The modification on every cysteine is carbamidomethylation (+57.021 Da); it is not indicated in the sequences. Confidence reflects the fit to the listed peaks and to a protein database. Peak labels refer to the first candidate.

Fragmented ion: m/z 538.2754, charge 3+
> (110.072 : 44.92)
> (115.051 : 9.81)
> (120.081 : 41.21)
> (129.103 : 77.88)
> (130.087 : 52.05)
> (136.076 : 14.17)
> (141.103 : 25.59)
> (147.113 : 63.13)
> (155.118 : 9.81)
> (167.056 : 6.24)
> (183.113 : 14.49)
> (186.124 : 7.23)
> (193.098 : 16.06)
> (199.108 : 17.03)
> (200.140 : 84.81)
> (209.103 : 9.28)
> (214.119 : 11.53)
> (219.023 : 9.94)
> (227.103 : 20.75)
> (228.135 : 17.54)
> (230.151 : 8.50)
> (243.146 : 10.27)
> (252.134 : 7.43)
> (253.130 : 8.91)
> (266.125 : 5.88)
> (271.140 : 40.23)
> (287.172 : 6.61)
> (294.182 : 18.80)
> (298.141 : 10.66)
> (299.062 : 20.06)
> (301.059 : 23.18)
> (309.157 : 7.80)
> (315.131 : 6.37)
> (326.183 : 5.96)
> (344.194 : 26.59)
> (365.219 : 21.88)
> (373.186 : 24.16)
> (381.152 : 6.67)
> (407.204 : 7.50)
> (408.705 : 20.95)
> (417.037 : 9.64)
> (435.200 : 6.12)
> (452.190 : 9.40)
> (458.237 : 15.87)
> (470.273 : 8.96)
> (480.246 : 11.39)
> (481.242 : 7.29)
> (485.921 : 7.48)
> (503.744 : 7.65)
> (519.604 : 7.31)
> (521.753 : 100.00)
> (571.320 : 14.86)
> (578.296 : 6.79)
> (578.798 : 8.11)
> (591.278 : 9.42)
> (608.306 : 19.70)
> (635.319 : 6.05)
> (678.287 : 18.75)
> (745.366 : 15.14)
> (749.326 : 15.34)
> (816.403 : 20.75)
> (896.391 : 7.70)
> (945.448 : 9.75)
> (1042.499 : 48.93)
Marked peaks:
mz,ion
521.753,y9++
200.140,internal NI-CO
129.103,y1-H2O
147.113,y1
130.087,y1-NH3
1042.499,y9
110.072,immonium H
120.081,immonium F
344.194,b2
373.186,y6++
365.219,y3
408.705,y7++
227.103,internal PE
816.403,y7
608.306,y5
294.182,y2
678.287,internal PEAHQD
228.135,internal NI
199.108,internal PE-CO
458.237,b3
745.366,y6
571.320,b4
183.113,y3++
480.246,y4
298.141,internal PEA
945.448,y8
591.278,y5-NH3
452.190,internal AHQD
209.103,internal AH
470.273,internal K[GG]NI
578.798,y10++ isotope
578.296,y10++
381.152,internal HQD
315.131,internal QDA
435.200,internal PEAH
635.319,y11++
326.183,b2-H2O
266.125,internal HQ
Interpretation: TK[GG]NIPEAHQDAFK
P(correct): 0.99
Could also be: none found
PTMs: a diglycine remnant of ubiquitin on K2 | Bond coverage: 11 of 12 | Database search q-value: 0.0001 | Protein match: ATP-dependent zinc metalloprotease YME1L1 (YME1L1, Q96TA2) | Measured neutral mass: 1611.804 Da

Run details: Sample organism: Homo sapiens. Sample conditions: strain: U2OS; material: cells; treatment: MG132 (proteasome inhibitor); dose: 10 µM; time: 4 h; medium: DMEM with 10% fetal bovine serum; extract: diGly (K-ε-GG) antibody enrichment; fraction: pool P2. Peptides were generated by digestion with trypsin. Tandem mass spectra were obtained on Q Exactive by means of HCD fragmentation.